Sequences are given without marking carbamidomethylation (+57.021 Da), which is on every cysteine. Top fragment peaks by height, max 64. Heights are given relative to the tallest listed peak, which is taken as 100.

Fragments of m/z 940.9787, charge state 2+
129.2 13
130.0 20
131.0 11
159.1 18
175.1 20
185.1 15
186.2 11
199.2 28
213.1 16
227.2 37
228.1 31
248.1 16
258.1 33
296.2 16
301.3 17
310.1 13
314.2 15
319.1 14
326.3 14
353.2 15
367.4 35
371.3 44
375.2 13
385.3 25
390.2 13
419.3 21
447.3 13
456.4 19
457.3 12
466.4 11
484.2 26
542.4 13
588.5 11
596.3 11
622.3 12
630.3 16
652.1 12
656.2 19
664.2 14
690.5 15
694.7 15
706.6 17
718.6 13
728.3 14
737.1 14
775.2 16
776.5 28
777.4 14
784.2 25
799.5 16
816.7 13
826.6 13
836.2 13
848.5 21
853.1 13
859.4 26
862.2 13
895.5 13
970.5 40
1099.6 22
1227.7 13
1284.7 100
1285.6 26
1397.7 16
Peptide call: LISAVIGQEGEQNGFYR - confident
Modified residues: none
Elemental formula: C83H129N23O27
Error: +0.0 ppm
Matched intensity: 42%
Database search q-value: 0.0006
From protein: Late sexual development protein (FOXG_13854, A0A0J9VWV5)
Location: 185-201
Taxon: Fusarium oxysporum
Neutral mass: 1879.943 Da
Peaks accounted for: 175.1 is y_1; 542.4 is y_4; 656.2 is y_5; 970.5 is y_8; 1099.6 is y_9; 1227.7 is y_10; 1284.7 is y_11; 1397.7 is y_12; 227.2 is b_2; 314.2 is b_3; 385.3 is b_4; 484.2 is b_5; 895.5 is y_7-H2O; 296.2 is b_3-H2O; 367.4 is b_4-H2O; 466.4 is b_5-H2O; 199.2 is a_2; 456.4 is a_5; 784.2 is y_6 or y_14++; 1285.6 is y_11 isotope

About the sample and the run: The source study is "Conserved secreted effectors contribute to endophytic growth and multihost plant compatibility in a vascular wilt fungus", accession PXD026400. Taxon: Fusarium oxysporum f. sp. lycopersici 4287. Recorded for this sample: strain: 4287; extract: secreted proteins, 3 kDa cutoff concentrate, in-gel trypsin digest. The protein sample was treated with trypsin for digestion. Instrument used: LTQ Orbitrap Elite. Low-resolution MS/MS; allow 0.5 m/z on fragment masses.